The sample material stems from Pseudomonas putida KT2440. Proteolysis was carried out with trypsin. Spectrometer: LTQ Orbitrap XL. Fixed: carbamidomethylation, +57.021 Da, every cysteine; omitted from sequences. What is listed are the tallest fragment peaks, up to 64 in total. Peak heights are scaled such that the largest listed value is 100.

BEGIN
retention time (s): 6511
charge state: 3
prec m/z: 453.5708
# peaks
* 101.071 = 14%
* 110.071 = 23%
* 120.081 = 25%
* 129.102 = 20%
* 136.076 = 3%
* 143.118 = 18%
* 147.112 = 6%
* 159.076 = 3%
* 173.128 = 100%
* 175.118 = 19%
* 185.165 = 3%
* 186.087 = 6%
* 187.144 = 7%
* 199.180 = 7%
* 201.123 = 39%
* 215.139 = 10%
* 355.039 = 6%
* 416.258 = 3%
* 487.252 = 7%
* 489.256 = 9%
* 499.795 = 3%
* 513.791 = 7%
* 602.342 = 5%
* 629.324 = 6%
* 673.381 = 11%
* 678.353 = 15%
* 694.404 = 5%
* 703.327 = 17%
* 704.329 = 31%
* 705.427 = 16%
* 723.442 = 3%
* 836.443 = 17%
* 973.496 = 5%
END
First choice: TGQVHYALWQR [0.99]
Organism: Pseudomonas putida
Neutral mass: 1357.691 Da
Residues the ladder does not order: Q3-V4, W9-Q10
Annotated peaks: 175.118 -> y1 | 489.256 -> y3 | 602.342 -> y4 | 673.381 -> y5 | 836.443 -> y6 | 973.496 -> y7 | 487.252 -> y7++ | 629.324 -> y10++ | 159.076 -> b2 | 101.071 -> Q immonium | 110.071 -> H immonium | 136.076 -> Y immonium